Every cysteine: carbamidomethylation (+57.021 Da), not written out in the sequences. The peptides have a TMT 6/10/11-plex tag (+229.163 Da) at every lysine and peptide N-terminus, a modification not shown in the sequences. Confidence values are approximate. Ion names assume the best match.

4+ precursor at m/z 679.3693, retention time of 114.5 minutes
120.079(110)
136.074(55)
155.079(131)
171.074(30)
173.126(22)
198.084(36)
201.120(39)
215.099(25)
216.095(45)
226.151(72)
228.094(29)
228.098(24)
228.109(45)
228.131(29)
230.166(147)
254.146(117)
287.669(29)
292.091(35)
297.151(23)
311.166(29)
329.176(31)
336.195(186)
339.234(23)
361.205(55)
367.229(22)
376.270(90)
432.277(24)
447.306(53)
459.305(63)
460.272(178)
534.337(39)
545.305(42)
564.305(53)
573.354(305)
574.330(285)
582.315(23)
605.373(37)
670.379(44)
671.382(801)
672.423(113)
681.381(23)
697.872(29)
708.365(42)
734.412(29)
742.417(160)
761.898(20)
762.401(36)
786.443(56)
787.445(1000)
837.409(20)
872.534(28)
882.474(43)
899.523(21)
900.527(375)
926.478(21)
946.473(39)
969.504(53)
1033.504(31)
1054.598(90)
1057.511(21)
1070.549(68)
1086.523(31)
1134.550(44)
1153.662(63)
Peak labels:
* 376.270 = y1+
* 459.305 = y2+
* 574.330 = y3+
* 287.669 = y3++
* 671.382 = y4+
* 336.195 = y4++
* 742.417 = y5+
* 946.473 = y7+
* 1033.504 = y8+
* 1134.550 = y9+
* 361.205 = b1+
* 460.272 = b2+
* 573.354 = b3+
* 672.423 = b4+
* 787.445 = b5+
* 900.527 = b6+
* 1054.598 = b8+
* 1153.662 = b9+
* 882.474 = y7-CH4SO+
* 969.504 = y8-CH4SO+
* 1070.549 = y9-CH4SO+
* 432.277 = a2+
* 872.534 = a6+
* 155.079 = int PG
* 173.126 = int TV-CO
* 198.084 = int NT-H2O
* 201.120 = int TV
* 215.099 = int VD
* 216.095 = int NT
* 228.131 = int IN
* 254.146 = int PGV
* 292.091 = int SGM(+15.99)
* 311.166 = int INT-H2O
* 329.176 = int INT
* 367.229 = int LPGV
* 582.315 = int PGVINT
* 230.166 = whole tag
Leading candidate: MVLVDLPGVINTVTSGM(+15.99)APDT(-18.01)K
Probability: 0.85
Not ruled out: something else (0.15)
Modified residues: oxidation on M17 and dehydration on T21
Calculated mass: 2713.4800 Da
Error: -11.7 ppm
Matched intensity: 83%
Order taken from the database: P7-G8, I10-V13, G16-M17

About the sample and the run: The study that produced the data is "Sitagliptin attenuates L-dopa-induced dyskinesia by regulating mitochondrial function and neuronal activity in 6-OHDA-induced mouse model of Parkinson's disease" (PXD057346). This sample is of Mus musculus origin. Experimental condition: run type: fraction series; material: striatum; mixed conditions: vehicle + L-dopa and sitagliptin + L-dopa; fraction: fraction 09. Proteolytic enzyme: trypsin. Acquisition details: instrument Orbitrap Exploris 240, fragmentation HCD.